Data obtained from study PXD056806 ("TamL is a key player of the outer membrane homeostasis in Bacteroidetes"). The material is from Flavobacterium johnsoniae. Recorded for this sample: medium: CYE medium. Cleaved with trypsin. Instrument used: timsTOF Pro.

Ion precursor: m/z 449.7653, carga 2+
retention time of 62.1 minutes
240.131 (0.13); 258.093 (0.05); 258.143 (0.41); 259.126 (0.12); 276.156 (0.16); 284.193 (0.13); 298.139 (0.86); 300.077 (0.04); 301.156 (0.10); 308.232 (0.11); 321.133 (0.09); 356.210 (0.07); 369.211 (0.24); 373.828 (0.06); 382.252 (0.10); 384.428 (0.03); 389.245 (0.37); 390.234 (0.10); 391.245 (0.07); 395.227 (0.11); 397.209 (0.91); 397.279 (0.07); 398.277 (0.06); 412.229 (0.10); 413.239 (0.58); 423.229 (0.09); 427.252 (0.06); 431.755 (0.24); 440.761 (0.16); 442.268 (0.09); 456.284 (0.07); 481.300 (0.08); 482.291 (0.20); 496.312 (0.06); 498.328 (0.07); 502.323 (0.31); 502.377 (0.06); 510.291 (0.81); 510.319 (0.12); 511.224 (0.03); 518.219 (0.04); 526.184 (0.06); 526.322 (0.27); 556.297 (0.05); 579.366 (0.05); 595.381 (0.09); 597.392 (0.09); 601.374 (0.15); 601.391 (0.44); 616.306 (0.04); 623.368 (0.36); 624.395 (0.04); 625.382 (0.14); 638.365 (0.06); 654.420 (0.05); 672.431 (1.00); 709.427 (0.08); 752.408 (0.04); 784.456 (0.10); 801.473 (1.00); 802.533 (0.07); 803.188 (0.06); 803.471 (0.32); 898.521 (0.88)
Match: IPGEIIEK
Estimated probability: 60%
Runners-up: PIGEIIEK, probability 30%
Neutral mass: 897.516 Da
Fragment ions (top candidate): y2 +EK at 276.156; y3 +I at 389.245; y4 +I at 502.323; b4 at 397.209; b5 +I at 510.291; b6 +I at 623.368; b7 +E at 752.408; y2-18 at 258.143; y2-17 at 259.126; a4 at 369.211; a6 at 595.381; prec-18^2+ at 440.761; prec at 898.521; GEII internal at 413.239